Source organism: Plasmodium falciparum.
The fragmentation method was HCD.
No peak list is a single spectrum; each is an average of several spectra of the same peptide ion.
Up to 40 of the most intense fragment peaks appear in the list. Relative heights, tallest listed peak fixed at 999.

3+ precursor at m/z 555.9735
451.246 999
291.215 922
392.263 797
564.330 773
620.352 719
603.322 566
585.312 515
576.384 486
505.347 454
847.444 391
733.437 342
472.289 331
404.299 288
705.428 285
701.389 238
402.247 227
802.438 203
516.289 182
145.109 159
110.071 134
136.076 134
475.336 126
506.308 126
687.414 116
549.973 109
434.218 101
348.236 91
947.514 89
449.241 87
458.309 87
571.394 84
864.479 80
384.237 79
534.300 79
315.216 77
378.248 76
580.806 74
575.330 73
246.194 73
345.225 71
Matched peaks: 291.22 y1; 451.25 y2; 564.33 y3; 701.39 y4; 802.44 y5; 580.81 y8^2; 506.31 b3; 620.35 b4; 733.44 b5; 864.48 b6; 434.22 y2-NH3; 603.32 b4-NH3; 847.44 b6-NH3; 947.51 b7-H2O; 549.97 parent-H2O^3; 110.07 H immonium; 145.11 whole tag
Hits:
#1 (+144.10)-TFINLMTHIC(+57.02)K(+144.10) 0.99
Monoisotopic mass: 1664.8986 Da
Cleavages seen: 8 of 10